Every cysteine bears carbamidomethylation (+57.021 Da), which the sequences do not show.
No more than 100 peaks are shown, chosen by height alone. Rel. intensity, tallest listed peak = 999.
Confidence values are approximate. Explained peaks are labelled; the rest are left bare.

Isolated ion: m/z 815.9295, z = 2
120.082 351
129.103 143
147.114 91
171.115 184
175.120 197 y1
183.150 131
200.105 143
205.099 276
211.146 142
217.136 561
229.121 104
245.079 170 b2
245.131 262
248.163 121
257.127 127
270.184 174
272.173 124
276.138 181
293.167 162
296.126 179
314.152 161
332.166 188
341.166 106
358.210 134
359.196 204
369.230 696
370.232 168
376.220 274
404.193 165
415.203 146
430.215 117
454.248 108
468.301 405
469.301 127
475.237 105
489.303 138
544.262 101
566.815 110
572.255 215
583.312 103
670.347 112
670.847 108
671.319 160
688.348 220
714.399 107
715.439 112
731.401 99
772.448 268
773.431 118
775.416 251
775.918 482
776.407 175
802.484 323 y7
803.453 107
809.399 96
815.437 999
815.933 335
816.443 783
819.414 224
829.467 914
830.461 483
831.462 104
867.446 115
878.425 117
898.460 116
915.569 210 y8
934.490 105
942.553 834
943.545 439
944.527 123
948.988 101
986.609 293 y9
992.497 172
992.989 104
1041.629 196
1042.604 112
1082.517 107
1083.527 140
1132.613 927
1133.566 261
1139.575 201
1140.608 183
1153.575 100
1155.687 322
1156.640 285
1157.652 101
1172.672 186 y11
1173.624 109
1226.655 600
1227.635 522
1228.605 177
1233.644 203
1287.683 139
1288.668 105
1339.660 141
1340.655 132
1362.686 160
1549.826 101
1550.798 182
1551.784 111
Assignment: EDVDGEALSTLVLNR
P(correct): 0.90
Mods: none; Molecular formula: C68H115N19O27; Error: +14.4 ppm; Explained intensity: 6%; Bonds covered: 6 of 14; Measured neutral mass: 1629.844 Da; Specificity: one end was not made by the enzyme

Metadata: In terms of species, the sample is from Homo sapiens. The sample: strain: HK-2; material: cells. The peptides result from digestion with trypsin. The instrument was Q Exactive, and the fragmentation method was HCD.